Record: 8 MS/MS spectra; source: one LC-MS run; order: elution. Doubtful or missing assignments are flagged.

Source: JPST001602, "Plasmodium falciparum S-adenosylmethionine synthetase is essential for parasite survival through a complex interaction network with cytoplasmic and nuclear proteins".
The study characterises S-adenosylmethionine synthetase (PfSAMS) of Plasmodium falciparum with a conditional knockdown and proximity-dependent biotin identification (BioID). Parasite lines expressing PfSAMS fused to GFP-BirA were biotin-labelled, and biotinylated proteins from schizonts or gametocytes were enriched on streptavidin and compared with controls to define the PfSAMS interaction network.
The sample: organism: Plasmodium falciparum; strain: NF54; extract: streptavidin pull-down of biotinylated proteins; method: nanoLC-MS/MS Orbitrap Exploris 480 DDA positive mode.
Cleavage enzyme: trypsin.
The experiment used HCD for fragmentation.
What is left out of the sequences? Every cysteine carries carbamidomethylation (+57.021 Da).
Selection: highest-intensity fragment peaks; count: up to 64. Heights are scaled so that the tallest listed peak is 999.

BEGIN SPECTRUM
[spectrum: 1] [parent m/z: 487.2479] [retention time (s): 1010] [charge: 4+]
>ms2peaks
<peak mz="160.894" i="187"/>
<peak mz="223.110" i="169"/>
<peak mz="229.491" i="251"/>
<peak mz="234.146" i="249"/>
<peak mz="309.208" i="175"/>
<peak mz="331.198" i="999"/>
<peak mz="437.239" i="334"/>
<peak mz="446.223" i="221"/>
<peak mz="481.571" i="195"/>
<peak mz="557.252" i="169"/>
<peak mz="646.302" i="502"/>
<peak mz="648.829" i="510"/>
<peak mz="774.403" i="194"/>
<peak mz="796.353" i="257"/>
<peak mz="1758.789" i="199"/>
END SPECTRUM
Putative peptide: ILKDEETEDVKAEDPSK
Confidence in the match: 90%
Other contenders: none close
Precursor mass error: +5.0 ppm | Cleavages seen: 7 of 16 | Residues whose order the peaks leave open: I1-K3, D4-D9, A12-E13, S16-K17
Interpreted peaks: 234.15 y2 | 331.20 y3 | 437.24 y8++ | 446.22 y4 | 557.25 y5-H2O | 646.30 y6 | 774.40 y7 | 796.35 y14++

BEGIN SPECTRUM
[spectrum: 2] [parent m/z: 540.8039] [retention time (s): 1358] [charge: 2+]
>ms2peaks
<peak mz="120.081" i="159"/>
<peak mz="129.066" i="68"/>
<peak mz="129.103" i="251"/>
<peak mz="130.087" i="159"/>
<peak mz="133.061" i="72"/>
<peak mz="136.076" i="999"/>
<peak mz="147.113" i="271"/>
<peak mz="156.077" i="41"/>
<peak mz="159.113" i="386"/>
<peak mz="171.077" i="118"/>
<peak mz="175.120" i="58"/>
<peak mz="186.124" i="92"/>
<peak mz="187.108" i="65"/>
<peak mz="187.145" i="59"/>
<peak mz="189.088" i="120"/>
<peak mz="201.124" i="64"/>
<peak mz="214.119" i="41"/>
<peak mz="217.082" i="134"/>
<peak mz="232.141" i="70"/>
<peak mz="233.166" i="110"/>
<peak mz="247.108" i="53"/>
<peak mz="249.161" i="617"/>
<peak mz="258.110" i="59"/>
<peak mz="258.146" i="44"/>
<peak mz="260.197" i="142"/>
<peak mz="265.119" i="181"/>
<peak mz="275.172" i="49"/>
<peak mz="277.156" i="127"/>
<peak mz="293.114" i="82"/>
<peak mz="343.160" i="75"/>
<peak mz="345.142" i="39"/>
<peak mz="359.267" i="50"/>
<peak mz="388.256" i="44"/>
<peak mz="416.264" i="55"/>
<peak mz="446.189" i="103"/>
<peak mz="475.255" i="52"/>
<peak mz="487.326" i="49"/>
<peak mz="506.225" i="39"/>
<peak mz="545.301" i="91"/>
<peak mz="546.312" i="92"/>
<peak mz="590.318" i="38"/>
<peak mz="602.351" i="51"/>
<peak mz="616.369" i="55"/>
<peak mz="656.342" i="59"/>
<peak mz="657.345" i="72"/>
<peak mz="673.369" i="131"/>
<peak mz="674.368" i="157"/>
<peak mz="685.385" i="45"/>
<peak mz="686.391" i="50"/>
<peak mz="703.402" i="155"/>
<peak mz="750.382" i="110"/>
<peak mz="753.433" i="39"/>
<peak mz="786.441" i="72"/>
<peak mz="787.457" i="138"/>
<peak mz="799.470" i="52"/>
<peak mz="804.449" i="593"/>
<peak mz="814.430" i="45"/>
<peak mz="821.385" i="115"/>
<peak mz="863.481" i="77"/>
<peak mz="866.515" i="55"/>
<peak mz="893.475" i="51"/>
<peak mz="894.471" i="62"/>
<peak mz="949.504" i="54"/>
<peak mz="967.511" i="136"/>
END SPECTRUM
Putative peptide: LYTSEQVLK
Confidence in the match: 99%
Other contenders: none close
Precursor mass error: +6.4 ppm | Cleavages seen: 8 of 8 | Residues whose order the peaks leave open: none
Interpreted peaks: 129.10 y1-H2O | 130.09 y1-NH3 | 136.08 imm Y | 147.11 y1 | 171.08 internal TS-H2O | 189.09 internal TS | 217.08 internal SE | 247.11 internal YT-H2O | 249.16 a2 | 258.11 internal EQ | 260.20 y2 | 265.12 internal YT | 277.16 b2 | 345.14 internal SEQ | 359.27 y3 | 446.19 internal TSEQ | 475.26 y8-H2O++ | 487.33 y4 | 616.37 y5 | 685.39 y6-H2O | 703.40 y6 | 786.44 y7-H2O | 804.45 y7 | 949.50 y8-H2O | 967.51 y8

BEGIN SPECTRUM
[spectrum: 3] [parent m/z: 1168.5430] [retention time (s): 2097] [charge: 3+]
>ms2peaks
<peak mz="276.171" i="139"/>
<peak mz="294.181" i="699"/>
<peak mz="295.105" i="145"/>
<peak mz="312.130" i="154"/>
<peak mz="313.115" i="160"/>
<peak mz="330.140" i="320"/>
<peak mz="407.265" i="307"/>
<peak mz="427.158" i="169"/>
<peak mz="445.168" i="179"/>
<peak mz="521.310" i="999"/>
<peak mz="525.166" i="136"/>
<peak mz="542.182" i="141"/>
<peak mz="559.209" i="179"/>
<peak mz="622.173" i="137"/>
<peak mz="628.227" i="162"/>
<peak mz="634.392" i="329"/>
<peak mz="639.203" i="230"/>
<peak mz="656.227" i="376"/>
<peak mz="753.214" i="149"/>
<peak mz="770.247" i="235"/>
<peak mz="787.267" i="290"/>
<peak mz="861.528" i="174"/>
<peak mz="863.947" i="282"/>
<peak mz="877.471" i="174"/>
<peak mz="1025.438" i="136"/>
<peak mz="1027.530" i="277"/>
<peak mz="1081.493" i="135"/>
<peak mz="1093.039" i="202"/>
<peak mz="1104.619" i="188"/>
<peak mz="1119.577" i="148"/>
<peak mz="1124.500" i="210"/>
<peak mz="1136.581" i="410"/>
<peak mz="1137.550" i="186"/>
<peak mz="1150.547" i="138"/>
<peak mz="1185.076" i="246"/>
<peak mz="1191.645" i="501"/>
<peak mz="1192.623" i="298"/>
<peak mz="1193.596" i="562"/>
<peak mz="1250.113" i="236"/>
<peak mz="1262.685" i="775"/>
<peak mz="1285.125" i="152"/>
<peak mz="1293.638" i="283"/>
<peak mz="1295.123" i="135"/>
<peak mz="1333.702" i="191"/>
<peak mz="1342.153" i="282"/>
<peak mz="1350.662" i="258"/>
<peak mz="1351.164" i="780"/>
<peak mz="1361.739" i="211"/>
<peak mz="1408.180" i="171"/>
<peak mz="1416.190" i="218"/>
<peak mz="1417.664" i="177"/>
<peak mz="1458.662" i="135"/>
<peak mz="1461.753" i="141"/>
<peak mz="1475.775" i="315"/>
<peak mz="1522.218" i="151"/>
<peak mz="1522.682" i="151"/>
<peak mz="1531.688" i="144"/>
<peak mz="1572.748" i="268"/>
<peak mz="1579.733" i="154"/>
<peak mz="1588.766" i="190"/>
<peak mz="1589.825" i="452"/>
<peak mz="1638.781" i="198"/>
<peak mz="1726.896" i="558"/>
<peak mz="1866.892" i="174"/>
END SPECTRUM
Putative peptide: NNTNDNMNSINSMNNVHNNVASNENLINIFK
Confidence in the match: 99%
Other contenders: none close
Precursor mass error: +3.4 ppm | Cleavages seen: 22 of 30 | Residues whose order the peaks leave open: N1-T3, N4-D5, N14-V16, N23-E24, N25-L26, F30-K31
Interpreted peaks: 276.17 y2-H2O | 294.18 y2 | 312.13 b3-H2O | 313.12 b3-NH3 | 330.14 b3 | 407.27 y3 | 427.16 b4-NH3 | 445.17 internal NTND | 521.31 y4 | 542.18 b5-NH3 | 559.21 b5 | 634.39 y5 | 656.23 b6-NH3 | 787.27 b7-NH3 | 861.53 y7 | 863.95 y15++ | 1027.53 y18++ | 1093.04 y19++ | 1104.62 y9 | 1136.58 y20++ | 1185.08 y21-NH3++ | 1191.65 y10 | 1193.60 y21++ | 1250.11 y22++ | 1262.69 y11 | 1285.13 y23-NH3++ | 1293.64 y23++ | 1342.15 y24-NH3++ | 1350.66 y24++ | 1351.16 y24++ isotope | 1361.74 y12 | 1416.19 y25++ | 1475.78 y13 | 1522.22 y27-NH3++ | 1589.83 y14 | 1726.90 y15

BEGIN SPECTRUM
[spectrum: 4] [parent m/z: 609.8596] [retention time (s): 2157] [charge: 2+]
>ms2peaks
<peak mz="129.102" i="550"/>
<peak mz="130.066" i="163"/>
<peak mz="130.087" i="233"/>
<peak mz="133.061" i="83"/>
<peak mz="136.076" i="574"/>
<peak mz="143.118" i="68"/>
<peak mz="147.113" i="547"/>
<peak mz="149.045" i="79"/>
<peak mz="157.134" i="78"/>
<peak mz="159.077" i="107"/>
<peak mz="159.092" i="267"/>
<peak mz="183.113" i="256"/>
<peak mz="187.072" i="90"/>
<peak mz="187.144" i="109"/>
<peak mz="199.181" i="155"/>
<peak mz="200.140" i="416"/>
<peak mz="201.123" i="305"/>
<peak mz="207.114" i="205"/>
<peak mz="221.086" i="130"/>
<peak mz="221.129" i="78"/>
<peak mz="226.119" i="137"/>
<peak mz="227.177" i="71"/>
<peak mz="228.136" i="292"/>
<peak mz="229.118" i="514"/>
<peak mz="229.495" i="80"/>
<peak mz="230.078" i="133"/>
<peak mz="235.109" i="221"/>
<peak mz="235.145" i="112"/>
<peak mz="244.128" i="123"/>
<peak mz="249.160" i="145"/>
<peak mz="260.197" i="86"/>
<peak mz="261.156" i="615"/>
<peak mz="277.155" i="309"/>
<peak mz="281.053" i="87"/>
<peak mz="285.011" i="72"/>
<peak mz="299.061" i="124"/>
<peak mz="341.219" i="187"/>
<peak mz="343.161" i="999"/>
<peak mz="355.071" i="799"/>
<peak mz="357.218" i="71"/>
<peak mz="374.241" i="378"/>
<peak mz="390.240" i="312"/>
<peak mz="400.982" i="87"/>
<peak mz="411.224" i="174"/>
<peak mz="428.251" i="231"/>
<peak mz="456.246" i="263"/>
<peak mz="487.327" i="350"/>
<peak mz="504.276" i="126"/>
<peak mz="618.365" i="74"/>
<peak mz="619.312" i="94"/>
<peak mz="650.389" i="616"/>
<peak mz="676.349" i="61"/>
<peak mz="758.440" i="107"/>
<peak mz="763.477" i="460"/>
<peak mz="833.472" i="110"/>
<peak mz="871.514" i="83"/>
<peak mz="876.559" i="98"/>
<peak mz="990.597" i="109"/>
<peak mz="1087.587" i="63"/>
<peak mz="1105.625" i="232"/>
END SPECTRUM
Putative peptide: IDNLIYILNK
Confidence in the match: 99%
Other contenders: none close
Precursor mass error: +2.2 ppm | Cleavages seen: 9 of 9 | Residues whose order the peaks leave open: none
Interpreted peaks: 129.10 y1-H2O | 130.09 y1-NH3 | 136.08 imm Y | 147.11 y1 | 199.18 internal LI-CO | 200.14 internal NL-CO | 201.12 a2 | 227.18 internal LI | 228.14 internal NL | 229.12 b2 | 230.08 internal DN | 244.13 y2-NH3 | 249.16 internal IY-CO | 261.16 y2 | 277.16 internal IY | 341.22 internal NLI | 343.16 b3 | 357.22 y3-NH3 | 374.24 y3 | 390.24 internal LIY | 428.25 a4 | 456.25 b4 | 487.33 y4 | 650.39 y5 | 763.48 y6 | 876.56 y7 | 990.60 y8 | 1105.63 y9

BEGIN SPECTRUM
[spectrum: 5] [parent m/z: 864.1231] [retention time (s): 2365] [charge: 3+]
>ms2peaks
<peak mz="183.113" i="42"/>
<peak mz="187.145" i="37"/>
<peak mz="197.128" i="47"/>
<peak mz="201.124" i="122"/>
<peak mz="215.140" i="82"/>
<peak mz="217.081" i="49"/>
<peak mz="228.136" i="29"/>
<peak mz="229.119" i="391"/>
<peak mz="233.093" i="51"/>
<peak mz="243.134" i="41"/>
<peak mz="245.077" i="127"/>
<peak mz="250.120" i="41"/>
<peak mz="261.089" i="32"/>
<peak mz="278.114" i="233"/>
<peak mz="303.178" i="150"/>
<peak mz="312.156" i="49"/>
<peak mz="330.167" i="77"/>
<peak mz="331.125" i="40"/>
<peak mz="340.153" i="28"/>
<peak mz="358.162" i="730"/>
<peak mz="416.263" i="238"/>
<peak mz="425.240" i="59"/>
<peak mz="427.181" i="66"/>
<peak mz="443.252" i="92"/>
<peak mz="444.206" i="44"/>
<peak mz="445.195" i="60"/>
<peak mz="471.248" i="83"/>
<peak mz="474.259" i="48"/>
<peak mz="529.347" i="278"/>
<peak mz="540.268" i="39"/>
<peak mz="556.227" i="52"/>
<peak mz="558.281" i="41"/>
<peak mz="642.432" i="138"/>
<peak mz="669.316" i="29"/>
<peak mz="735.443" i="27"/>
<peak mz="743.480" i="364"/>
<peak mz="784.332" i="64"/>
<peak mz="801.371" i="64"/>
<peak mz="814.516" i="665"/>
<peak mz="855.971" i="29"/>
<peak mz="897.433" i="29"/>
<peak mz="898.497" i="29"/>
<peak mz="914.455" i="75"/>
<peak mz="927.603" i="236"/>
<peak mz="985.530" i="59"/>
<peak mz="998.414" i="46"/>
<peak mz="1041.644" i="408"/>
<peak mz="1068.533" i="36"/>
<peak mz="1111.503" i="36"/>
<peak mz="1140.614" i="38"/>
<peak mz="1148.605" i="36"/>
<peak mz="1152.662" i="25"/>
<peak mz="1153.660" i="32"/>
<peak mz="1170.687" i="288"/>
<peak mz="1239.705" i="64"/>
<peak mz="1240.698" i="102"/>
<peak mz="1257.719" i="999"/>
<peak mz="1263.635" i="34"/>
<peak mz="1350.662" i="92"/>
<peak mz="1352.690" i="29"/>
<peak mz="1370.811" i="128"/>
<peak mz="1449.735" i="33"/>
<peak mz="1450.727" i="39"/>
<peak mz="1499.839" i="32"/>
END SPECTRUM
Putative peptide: KLNGTLDQNVGILILYDDMPETK
Confidence in the match: 60%
Other contenders: anything else, 40%
Interpreted peaks: 229.12 y4-NH3++ | 474.26 y4 | 998.41 y8 | 1111.50 y9 | 1140.61 b11 | 1450.73 y12
Another precursor seems to contribute: YNVSDYSYFTNLLK/2 at m/z 863.92, with 278.11 b2 | 735.44 y6 | 1148.61 y9 | 1263.64 y10 | 1350.66 y11 | 1449.74 y12

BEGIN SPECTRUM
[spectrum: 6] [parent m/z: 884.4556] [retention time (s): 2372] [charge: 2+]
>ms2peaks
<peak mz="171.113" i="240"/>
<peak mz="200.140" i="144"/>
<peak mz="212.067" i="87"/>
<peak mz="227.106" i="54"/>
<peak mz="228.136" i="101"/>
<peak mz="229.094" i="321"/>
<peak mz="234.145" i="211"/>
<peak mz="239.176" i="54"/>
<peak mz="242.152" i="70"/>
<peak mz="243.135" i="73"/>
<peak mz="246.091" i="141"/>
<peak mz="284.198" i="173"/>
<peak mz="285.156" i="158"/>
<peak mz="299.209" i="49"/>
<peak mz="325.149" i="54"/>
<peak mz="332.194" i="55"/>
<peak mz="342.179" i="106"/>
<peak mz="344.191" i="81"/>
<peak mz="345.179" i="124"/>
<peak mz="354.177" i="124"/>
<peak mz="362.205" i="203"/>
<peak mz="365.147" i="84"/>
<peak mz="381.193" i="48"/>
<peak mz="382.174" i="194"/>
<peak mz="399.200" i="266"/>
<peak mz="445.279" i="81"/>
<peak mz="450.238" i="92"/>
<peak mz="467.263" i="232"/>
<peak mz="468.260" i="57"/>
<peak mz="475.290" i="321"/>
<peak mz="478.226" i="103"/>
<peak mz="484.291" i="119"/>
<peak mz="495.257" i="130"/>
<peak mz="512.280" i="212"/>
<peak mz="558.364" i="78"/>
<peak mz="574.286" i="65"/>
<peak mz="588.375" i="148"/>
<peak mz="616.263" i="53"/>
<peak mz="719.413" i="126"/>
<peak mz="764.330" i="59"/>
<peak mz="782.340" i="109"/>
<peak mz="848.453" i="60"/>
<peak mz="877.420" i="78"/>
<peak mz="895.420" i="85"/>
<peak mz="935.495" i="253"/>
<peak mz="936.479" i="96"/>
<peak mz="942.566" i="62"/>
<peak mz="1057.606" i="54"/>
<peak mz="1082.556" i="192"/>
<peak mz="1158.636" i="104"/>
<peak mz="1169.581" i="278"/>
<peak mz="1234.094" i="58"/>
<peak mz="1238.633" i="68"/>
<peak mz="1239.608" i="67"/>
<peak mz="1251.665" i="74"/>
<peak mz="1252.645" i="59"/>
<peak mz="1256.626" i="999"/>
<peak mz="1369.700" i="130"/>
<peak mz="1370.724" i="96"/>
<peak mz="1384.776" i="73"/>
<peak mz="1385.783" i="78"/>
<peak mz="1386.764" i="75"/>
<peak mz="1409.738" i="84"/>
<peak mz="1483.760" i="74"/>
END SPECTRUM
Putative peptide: GLNNISSFSEMLLQSK
Confidence in the match: 99%
Other contenders: none close
Precursor mass error: +5.3 ppm | Cleavages seen: 13 of 15 | Residues whose order the peaks leave open: G1-L2, S15-K16
Interpreted peaks: 171.11 b2 | 200.14 internal LN-CO | 228.14 internal LN | 229.09 internal NN | 234.15 y2 | 242.15 internal LQ | 285.16 b3 | 342.18 internal LNN | 344.19 y3-H2O | 345.18 y3-NH3 | 362.21 y3 | 381.19 b4-H2O | 382.17 b4-NH3 | 399.20 b4 | 475.29 y4 | 484.29 a5 | 495.26 b5-NH3 | 512.28 b5 | 588.38 y5 | 719.41 y6 | 848.45 y7 | 935.50 y8 | 1082.56 y9 | 1169.58 y10 | 1238.63 y11-H2O | 1239.61 y11-NH3 | 1256.63 y11 | 1369.70 y12 | 1483.76 y13
Another precursor seems to contribute: GIIVGGLTNGDIVLLNAK/2 at m/z 884.03, with 284.20 b3 | 332.19 y3 | 445.28 y4 | 558.36 y5 | 942.57 y9 | 1384.78 y14

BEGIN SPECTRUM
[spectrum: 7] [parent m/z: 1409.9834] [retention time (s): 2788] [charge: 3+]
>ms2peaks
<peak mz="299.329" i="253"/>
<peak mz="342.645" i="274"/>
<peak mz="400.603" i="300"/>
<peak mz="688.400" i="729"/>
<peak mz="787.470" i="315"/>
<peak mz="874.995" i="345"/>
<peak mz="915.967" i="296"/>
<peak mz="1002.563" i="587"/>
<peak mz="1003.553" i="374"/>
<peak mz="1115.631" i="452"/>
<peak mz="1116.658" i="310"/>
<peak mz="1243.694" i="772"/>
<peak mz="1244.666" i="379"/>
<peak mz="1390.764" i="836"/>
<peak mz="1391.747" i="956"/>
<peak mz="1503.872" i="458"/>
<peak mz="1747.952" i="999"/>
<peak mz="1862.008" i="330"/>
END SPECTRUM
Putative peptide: YNSNTSPCEENTSNDFNYTQNPFLFQLNTVSNILNK
Confidence in the match: 90%
Other contenders: none close
Precursor mass error: +3.7 ppm | Cleavages seen: 9 of 35 | Residues whose order the peaks leave open: Y1-Q20, P22-F23, N28-T29, S31-K36
Interpreted peaks: 688.40 y6 | 787.47 y7 | 1002.56 y9 | 1115.63 y10 | 1243.69 y11 | 1390.76 y12 | 1503.87 y13 | 1747.95 y15 | 1862.01 y16

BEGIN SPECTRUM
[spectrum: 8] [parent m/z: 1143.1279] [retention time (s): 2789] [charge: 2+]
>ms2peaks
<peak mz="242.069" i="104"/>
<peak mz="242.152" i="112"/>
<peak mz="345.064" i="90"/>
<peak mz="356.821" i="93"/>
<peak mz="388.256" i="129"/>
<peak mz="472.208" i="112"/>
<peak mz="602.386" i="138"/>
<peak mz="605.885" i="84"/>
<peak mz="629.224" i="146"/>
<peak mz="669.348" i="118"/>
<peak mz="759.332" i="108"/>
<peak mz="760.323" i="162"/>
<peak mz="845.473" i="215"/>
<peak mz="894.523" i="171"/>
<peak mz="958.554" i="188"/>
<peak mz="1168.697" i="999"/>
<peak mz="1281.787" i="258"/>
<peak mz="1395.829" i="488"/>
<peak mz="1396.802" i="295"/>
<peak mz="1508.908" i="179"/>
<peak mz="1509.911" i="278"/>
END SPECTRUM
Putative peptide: GTFNDELINLPILNETILQK
Confidence in the match: 90%
Other contenders: none close
Precursor mass error: +4.3 ppm | Cleavages seen: 8 of 19 | Residues whose order the peaks leave open: G1-L7, P11-I12, N14-E15, T16-I17, L18-K20
Interpreted peaks: 242.15 internal LQ | 388.26 y3 | 602.39 y5 | 759.33 b7-H2O | 760.32 b7-NH3 | 845.47 y7 | 958.55 y8 | 1168.70 y10 | 1281.79 y11 | 1395.83 y12 | 1508.91 y13 | 1509.91 y13 isotope